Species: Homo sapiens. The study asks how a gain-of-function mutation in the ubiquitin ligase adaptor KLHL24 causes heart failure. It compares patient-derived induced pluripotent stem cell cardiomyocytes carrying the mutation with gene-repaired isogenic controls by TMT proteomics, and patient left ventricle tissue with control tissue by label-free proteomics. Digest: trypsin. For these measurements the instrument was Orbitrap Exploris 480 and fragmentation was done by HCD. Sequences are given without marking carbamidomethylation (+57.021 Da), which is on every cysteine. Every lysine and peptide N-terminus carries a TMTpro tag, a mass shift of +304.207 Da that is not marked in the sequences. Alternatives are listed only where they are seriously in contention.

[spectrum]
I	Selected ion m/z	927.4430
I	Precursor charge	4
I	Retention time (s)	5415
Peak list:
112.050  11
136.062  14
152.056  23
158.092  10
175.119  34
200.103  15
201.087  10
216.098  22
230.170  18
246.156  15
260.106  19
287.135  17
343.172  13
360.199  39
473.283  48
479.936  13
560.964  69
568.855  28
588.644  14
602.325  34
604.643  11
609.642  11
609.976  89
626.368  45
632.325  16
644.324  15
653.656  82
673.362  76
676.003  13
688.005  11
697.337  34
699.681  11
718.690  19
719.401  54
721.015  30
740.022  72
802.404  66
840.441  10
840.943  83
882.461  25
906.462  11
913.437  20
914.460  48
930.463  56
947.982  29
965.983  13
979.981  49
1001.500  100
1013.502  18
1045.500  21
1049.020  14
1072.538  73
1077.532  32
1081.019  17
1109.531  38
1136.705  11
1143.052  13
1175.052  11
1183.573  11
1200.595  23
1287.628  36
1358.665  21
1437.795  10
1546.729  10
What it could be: {"RKQDDADQDM[Oxidation]MMAGMASQAAQEAEINAR": "80%", "RKQDDADQDMM[Oxidation]MAGMASQAAQEAEINAR": "15%"}
Organism: Homo sapiens
Marked peaks for the leading candidate:
175.119 y1+
246.156 y2+
360.199 y3+
473.283 y4+
602.325 y5+
673.362 y6+
802.404 y7+
930.463 y8+
1001.500 y9+
1072.538 y10+
1200.595 y11+
1287.628 y12+
644.324 y12++
1358.665 y13+
1546.729 y15+
1136.705 b4+
568.855 b4++
626.368 b5++
1437.795 b7+
719.401 b7++
479.936 b7+++
840.943 b9++
560.964 b9+++
914.460 b10++
609.976 b10+++
979.981 b11++
653.656 b11+++
1045.500 b12++
697.337 b12+++
1081.019 b13++
721.015 b13+++
1109.531 b14++
740.022 b14+++
1175.052 b15++
158.092 y1-NH3+
343.172 y3-NH3+
913.437 y8-NH3+
1183.573 y11-NH3+
200.103 internal QA
201.087 internal EA
216.098 internal SQ
260.106 internal MAG
287.135 internal ASQ